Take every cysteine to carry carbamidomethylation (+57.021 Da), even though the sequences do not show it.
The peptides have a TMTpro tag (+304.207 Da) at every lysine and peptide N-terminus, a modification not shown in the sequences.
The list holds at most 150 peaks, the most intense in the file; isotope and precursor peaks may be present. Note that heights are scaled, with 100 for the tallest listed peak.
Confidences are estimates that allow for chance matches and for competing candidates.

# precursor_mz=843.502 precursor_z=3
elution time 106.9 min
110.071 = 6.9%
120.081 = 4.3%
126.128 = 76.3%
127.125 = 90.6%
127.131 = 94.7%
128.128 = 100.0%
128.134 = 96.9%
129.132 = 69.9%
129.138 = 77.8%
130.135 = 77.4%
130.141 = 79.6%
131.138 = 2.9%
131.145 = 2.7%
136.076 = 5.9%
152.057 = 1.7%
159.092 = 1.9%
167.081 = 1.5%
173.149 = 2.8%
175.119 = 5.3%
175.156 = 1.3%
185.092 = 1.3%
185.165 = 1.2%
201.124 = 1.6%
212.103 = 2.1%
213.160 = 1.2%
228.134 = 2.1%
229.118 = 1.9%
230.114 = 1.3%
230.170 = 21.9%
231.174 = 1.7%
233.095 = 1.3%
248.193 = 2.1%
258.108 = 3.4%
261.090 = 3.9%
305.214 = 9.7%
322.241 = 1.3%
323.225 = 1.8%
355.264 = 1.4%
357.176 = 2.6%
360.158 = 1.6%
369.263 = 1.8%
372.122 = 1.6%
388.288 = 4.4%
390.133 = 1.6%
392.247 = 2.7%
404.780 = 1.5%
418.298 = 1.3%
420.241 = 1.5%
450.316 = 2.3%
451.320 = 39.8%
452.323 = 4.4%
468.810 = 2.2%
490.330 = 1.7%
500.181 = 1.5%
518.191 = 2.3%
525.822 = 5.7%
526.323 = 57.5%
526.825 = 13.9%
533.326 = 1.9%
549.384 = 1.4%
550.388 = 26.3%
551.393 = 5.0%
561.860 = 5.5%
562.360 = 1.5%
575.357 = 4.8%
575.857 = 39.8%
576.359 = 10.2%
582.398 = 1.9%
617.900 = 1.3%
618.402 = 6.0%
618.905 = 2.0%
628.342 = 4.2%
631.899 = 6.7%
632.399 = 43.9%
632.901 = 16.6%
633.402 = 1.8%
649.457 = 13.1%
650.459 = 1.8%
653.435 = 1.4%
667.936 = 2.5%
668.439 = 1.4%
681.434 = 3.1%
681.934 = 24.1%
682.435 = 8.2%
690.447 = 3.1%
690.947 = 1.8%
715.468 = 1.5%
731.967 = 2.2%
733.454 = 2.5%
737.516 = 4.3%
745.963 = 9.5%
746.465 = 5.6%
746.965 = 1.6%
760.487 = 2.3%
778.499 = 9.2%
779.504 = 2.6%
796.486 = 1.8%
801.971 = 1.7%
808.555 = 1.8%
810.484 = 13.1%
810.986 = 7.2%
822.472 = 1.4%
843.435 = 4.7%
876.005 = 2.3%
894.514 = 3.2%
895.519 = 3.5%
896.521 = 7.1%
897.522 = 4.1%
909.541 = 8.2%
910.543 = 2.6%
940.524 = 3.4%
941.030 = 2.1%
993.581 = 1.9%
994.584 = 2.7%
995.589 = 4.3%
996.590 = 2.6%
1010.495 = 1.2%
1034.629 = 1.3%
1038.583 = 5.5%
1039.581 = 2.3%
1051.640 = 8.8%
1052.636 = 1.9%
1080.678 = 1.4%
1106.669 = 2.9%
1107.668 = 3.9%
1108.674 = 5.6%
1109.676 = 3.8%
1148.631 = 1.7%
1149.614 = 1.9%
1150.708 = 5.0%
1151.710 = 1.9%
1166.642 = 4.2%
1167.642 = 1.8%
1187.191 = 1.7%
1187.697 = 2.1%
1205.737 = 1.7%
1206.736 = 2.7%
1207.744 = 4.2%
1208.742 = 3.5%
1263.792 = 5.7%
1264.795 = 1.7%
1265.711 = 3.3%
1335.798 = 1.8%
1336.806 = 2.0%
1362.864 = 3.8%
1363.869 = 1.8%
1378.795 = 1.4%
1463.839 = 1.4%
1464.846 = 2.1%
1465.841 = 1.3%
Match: KAQDVLVQEMEVVK, firm
Theoretical neutral mass: 2527.4865 Da
Intensity explained: 85%
Cleavages seen: 13 of 13
Source protein: Cell division cycle 5-like protein (CDC5L, Q99459)
Protein positions: 631-644
Species: Homo sapiens
Measured neutral mass: 2527.484 Da
Ions assigned: 126.13: reporter ion | 127.13: reporter ion | 127.13: reporter ion | 128.13: reporter ion | 128.13: reporter ion | 129.13: reporter ion | 129.14: reporter ion | 130.14: reporter ion | 130.14: reporter ion | 131.14: reporter ion | 131.15: reporter ion | 185.17: int. VL-CO | 201.12: int. EV-CO | 213.16: int. VL | 228.13: int. VQ | 229.12: int. EV | 230.11: int. QE-CO | 233.10: int. EM-CO | 258.11: int. QE | 261.09: int. EM | 305.21: intact tag | 357.18: int. VQE | 360.16: int. MEV | 369.26: b1++ | 372.12: int. EME-H2O | 390.13: int. EME | 404.78: b2++ | 451.32: y1+ | 452.32: y1+ M+1 | 468.81: b3++ | 518.19: int. QEME | 526.32: b4++ | 526.83: b4++ M+1 | 550.39: y2+ | 551.39: y2+ M+1 | 575.86: b5++ | 576.36: b5++ M+1 | 632.40: b6++ | 632.90: b6++ M+1 | 633.40: b6++ M+2 | 649.46: y3+ | 650.46: y3+ M+1 | 681.93: b7++ | 682.44: b7++ M+1 | 737.52: b1+ | 745.96: b8++ | 746.47: b8++ M+1 | 746.97: b8++ M+2 | 760.49: y4-H2O+ | 778.50: y4+ | 779.50: y4+ M+1 | 801.97: b9-NH3++ | 808.56: b2+ | 810.48: b9++ | 810.99: b9++ M+1 | 876.01: b10++ | 909.54: y5+ | 910.54: y5+ M+1 | 940.52: b11++ | 941.03: b11++ M+1 | 1038.58: y6+ | 1039.58: y6+ M+1 | 1051.64: b4+ | 1052.64: b4+ M+1 | 1148.63: y7-H2O+ | 1149.61: y7-NH3+ | 1150.71: b5+ | 1151.71: b5+ M+1 | 1166.64: y7+ | 1167.64: y7+ M+1 | 1263.79: b6+ | 1264.80: b6+ M+1 | 1265.71: y8+ | 1362.86: b7+ | 1363.87: b7+ M+1 | 1378.80: y9+

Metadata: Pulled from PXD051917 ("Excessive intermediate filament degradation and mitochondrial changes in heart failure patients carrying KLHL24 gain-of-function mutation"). Organism of origin: Homo sapiens. Proteins were subjected to digestion with trypsin. The spectra come from Orbitrap Exploris 480, and fragmentation was by HCD.